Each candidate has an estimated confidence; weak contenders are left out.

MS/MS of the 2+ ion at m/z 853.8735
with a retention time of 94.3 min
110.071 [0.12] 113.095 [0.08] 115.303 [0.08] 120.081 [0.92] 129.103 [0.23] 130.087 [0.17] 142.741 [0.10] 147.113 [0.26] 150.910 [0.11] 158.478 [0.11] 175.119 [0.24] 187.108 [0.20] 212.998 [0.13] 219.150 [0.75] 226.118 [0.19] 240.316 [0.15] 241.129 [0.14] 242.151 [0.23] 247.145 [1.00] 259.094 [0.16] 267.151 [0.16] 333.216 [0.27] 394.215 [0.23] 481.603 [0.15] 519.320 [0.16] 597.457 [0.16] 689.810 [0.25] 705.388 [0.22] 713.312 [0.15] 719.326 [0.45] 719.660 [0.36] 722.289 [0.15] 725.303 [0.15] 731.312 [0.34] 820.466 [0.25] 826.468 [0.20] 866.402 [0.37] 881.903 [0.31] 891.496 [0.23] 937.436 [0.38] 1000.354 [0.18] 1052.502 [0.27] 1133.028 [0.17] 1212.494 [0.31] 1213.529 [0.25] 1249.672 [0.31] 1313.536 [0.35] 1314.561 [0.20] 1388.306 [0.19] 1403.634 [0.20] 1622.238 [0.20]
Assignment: VFFTC(cm)NAC(cm)GESVK(cm)K (fair)
Precursor neutral mass: 1705.732 Da
Identified fragments:
247.145 → b2
120.081 → immonium F
219.150 → a2
937.436 → y8
866.402 → y7
1313.536 → y11
1212.494 → y10
333.216 → y2
147.113 → y1
129.103 → y1-H2O
394.215 → b3
705.388 → y6
187.108 → internal SV
130.087 → y1-NH3
519.320 → y4
722.289 → y12-NH3^2+

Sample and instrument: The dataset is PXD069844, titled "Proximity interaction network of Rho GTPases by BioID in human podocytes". This one is from Homo sapiens. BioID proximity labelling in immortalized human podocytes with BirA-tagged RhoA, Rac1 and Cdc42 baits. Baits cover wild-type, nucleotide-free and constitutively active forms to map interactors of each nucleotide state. Conditions of this sample: material: immortalized podocytes, streptavidin pulldown; treatment: BioID bait Rac1; genotype: wild type. Proteolysis was carried out with trypsin. Analysis was carried out on Orbitrap Fusion.